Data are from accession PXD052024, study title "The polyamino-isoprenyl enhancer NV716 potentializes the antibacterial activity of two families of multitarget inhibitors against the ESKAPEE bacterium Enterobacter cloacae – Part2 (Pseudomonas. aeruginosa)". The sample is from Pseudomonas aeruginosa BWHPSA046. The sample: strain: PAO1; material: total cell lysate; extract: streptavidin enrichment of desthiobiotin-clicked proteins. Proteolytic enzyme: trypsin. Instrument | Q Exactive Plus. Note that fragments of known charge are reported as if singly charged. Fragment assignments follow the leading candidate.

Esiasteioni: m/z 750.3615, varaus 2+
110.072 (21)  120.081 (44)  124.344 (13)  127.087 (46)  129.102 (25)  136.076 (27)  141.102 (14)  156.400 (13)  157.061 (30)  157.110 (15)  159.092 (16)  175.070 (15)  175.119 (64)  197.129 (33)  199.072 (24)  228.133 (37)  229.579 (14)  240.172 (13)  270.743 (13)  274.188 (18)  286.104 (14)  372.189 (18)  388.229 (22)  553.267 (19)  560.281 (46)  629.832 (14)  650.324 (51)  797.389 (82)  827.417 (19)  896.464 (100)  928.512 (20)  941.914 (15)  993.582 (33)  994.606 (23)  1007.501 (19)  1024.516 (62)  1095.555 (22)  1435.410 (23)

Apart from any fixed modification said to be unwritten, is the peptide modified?
No reportable modification.

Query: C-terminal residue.
Arginine [R].

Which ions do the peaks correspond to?
175.119,y1+
274.188,y2+
388.229,y3+
650.324,y5+
797.389,y6+
896.464,y7+
1024.516,y8+
1095.555,y9+
175.070,b2+
1007.501,y8-NH3+
157.061,b2-H2O+
286.104,b3-H2O+
228.133,internal QV
120.081,imm. F

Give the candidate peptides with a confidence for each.
SSETAQVFFDNVR (prob. 99%)

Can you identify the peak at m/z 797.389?
Peak at m/z 797.389, assigned y6+: the last 6 residues (FFDNVR), charge 1+.

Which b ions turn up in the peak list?
b2.

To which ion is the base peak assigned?
Assignment for m/z 896.464: y7+, i.e. the last 7 residues (VFFDNVR), charge 1+.